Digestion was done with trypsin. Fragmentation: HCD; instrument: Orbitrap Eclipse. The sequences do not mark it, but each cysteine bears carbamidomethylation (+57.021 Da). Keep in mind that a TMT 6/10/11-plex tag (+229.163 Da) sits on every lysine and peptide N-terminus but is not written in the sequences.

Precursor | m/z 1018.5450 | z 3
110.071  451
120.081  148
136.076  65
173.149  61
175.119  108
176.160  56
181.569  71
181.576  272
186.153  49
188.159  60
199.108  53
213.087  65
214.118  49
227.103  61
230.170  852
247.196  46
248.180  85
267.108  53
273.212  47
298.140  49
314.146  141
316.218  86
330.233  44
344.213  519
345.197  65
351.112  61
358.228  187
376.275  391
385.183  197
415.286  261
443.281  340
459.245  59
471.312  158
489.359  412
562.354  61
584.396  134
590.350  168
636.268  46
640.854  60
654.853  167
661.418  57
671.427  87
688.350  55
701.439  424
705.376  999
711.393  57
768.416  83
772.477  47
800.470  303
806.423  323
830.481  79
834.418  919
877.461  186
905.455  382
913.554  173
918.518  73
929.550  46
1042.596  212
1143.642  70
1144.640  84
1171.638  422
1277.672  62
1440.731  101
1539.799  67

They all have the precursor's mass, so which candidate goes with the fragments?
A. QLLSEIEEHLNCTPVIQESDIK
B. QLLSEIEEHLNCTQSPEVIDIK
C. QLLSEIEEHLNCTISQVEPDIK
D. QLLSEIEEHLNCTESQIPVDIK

Candidate C. Match counts for b and y ions: 13 for A, 13 for B, 17 for C and 13 for D.

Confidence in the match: secure, 99%
Peak assignments:
- y1, 376.28
- y2, 489.36
- y4, 701.44
- y5, 830.48
- y6, 929.55
- y8, 1144.64
- b1, 358.23
- b2, 471.31
- b3, 584.40
- b4, 671.43
- b5, 800.47
- b6, 913.55
- b7, 1042.60
- b8, 1171.64
- b9++, 654.85
- b10++, 711.39
- b11++, 768.42
- a1, 330.23
- a5, 772.48
- a8, 1143.64
- H immonium, 110.07
- tag ion, 230.17